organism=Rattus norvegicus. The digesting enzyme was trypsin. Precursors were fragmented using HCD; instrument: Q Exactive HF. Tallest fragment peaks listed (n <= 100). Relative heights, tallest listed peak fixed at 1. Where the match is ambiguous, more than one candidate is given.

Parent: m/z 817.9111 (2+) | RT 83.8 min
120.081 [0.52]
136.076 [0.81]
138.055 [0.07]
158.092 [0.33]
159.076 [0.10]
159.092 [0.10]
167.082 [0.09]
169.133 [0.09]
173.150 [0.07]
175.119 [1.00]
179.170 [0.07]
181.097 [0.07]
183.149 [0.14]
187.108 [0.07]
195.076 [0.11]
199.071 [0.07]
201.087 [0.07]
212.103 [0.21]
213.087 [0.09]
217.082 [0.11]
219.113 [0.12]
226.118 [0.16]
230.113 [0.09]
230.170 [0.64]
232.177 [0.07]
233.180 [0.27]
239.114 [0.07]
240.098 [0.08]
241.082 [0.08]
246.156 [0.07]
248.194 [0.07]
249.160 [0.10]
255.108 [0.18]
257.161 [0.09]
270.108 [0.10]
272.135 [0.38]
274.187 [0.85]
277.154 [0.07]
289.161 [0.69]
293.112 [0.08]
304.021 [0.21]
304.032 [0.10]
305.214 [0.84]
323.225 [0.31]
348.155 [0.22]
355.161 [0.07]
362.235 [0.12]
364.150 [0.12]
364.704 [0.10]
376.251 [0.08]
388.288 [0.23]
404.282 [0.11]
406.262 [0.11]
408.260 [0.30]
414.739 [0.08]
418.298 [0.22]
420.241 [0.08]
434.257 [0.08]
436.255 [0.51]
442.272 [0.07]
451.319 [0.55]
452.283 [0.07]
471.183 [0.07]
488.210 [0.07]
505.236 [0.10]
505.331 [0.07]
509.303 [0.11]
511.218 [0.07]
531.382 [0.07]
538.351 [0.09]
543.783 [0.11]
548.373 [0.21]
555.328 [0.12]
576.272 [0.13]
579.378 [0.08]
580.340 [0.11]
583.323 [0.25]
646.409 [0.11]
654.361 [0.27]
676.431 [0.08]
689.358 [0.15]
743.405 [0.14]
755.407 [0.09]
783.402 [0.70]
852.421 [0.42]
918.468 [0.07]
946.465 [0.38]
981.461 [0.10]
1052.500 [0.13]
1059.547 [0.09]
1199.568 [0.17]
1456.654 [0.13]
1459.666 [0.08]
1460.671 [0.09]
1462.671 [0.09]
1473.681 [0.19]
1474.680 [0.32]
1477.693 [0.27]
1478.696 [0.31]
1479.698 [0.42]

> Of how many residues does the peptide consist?
11 residues.

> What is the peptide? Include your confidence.
[+304.2071]-MFAEYLASENR
Confidence: very high

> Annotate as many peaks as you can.
175.119 -> y1 +R | 289.161 -> y2 +N | 505.236 -> y4 +SE | 576.272 -> y5 +A | 689.358 -> y6 +L | 852.421 -> y7 +Y | 981.461 -> y8 +E | 1052.500 -> y9 +A | 1199.568 -> y10 +F | 436.255 -> b1 +[+304.2071]-M | 583.323 -> b2 +F | 654.361 -> b3 +A | 783.402 -> b4 +E | 946.465 -> b5 +Y | 1059.547 -> b6 +L | 158.092 -> y1-NH3 | 272.135 -> y2-NH3 | 488.210 -> y4-NH3 | 408.260 -> a1 | 555.328 -> a2 | 755.407 -> a4 | 918.468 -> a5 | 348.155 -> internal FAE | 364.150 -> internal AEY | 511.218 -> internal FAEY | 120.081 -> immonium F | 136.076 -> immonium Y | 305.214 -> tag ion

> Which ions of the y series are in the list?
y1, y2, y4, y5, y6, y7, y8, y9 and y10.

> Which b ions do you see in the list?
b1, b2, b3, b4, b5 and b6.